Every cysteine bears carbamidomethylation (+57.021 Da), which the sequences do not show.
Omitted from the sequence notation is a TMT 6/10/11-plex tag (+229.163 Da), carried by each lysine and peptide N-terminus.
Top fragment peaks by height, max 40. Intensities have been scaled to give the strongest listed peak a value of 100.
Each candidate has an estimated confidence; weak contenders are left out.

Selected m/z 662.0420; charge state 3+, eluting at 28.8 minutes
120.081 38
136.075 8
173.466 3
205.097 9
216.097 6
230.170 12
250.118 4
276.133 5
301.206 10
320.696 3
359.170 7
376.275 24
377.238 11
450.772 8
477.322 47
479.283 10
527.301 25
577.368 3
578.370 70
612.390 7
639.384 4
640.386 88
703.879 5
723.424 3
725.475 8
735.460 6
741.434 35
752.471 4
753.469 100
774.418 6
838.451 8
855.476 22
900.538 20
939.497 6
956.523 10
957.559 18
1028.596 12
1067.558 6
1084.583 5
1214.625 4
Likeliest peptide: APELIFGATNYTTK
Assignment confidence: 99%
Formula: C86[13C]8H148N18[15N]2O26 | Monoisotopic mass: 1983.1083 Da | Share of listed intensity explained: 90% | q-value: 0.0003 | Source protein: Glycogen synthase kinase 3-like protein (CTHT_0061960, G0SE04) | Location: 203-216 | Neutral mass: 1983.104 Da | Order not shown by the fragments: P2-E3
Explained peaks: 753.47 (b5), 640.39 (b4), 578.37 (y3), 477.32 (y2), 120.08 (imm(F)), 741.43 (y4), 527.30 (b3), 376.28 (y1), 855.48 (y5), 900.54 (b6), 957.56 (b7), 1028.60 (b8), 230.17 (intact tag), 956.52 (y6), 301.21 (b1), 205.10 (int. FG), 136.08 (imm(Y)), 725.48 (a5), 838.45 (y5-NH3), 612.39 (a4), 1067.56 (y8-NH3), 735.46 (b5-H2O), 216.10 (int. TN), 939.50 (y6-NH3), 1084.58 (y8), 276.13 (int. FGA), 1214.63 (y9-NH3), 723.42 (y4-H2O)

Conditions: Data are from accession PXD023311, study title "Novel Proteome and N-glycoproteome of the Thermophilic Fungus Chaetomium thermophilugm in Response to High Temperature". Species sampled: Thermochaetoides thermophila. Recorded for this sample: strain: CGMCC 3.17990; material: mycelium; medium: CCM medium; time: 3 days growth; temperature: 30, 50 and 55 °C mixed in one TMT set; fraction: 17. Digestion was done with trypsin. Instrument: Q Exactive Plus, HCD.